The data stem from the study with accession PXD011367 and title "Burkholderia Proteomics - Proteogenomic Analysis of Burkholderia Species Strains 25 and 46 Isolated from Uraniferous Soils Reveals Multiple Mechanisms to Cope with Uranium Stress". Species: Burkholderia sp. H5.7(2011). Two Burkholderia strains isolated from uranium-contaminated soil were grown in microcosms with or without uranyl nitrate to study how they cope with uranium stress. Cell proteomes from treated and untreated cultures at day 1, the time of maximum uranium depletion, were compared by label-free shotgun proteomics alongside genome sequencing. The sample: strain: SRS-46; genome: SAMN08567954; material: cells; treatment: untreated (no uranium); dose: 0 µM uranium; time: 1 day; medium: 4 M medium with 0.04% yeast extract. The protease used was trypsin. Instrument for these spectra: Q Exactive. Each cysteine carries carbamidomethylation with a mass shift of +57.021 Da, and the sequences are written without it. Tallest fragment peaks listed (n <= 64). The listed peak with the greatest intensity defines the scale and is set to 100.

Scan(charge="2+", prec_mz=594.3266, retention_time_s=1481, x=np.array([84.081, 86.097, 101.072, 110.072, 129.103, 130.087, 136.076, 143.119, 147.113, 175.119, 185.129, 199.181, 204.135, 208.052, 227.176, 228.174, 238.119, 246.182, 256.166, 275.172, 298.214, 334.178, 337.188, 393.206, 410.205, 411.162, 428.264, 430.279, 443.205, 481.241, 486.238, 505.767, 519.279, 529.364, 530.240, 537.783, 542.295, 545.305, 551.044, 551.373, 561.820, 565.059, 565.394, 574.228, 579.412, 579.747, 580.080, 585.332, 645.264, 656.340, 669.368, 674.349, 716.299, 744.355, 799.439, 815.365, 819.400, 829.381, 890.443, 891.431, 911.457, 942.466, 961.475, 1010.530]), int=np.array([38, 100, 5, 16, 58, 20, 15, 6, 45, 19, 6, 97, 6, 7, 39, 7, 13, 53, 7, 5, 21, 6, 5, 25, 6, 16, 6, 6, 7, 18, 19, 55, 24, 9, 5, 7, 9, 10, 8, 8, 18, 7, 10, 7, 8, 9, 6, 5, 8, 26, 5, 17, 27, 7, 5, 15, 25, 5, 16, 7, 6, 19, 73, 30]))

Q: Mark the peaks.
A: 86.097 -> immonium L/I; 199.181 -> a2; 961.475 -> y9; 129.103 -> y1-H2O; 246.182 -> y2; 147.113 -> y1; 227.176 -> b2; 84.081 -> immonium K-NH3; 656.340 -> y6; 819.400 -> y7; 519.279 -> y5; 298.214 -> b3; 130.087 -> y1-NH3; 942.466 -> b9; 481.241 -> y9++; 890.443 -> y8; 411.162 -> internal HSAD; 110.072 -> immonium H; 136.076 -> immonium Y; 443.205 -> internal AAYH; 256.166 -> internal IAA; 537.783 -> y10++; 410.205 -> y7++; 185.129 -> internal IA; 669.368 -> b6

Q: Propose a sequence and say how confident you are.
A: LIAAYHSADVK (prob. 0.99)

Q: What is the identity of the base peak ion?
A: Peak m/z 86.097 -> immonium L/I: the immonium ion of leucine or isoleucine.

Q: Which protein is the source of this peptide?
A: MetQ/NlpA family ABC transporter substrate-binding protein (JAO13_05520, A0A8I1DLZ4, Burkholderia cepacia), residues 239 to 249 (not unique: other genes encoding it, 7).